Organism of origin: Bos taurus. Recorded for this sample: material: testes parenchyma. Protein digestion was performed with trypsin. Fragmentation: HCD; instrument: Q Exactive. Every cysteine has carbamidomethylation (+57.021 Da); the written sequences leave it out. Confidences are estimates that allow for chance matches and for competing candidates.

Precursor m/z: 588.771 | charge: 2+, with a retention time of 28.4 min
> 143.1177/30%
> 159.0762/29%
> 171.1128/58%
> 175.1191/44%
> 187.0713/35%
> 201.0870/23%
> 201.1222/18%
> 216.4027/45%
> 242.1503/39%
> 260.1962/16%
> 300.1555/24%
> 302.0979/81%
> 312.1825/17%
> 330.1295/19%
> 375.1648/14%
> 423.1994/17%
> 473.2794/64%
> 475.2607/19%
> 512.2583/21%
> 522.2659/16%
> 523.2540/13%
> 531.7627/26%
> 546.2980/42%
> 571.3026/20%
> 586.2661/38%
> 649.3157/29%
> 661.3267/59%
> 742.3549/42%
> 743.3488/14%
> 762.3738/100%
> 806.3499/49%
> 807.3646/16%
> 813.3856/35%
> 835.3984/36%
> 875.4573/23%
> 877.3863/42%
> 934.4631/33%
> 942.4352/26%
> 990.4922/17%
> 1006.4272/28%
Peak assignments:
y1+	175.1191
y3+	423.1994
y4+	586.2661
y5++	375.1648
y6+	806.3499
y7+	877.3863
y8+	1006.4272
b2+	171.1128
b3+	300.1555
y4-CH4SO+	522.2659
y6-CH4SO+	742.3549
y7-CH4SO+	813.3856
y8-CH4SO+	942.4352
a2+	143.1177
Putative IDs:
- VAEAGYYTM[Oxidation]R	99%
Mods: oxidation on M9
Elemental formula: C51H77N13O17S
Monoisotopic mass: 1175.5281 Da
Order taken from the database: V1-A2, T8-M9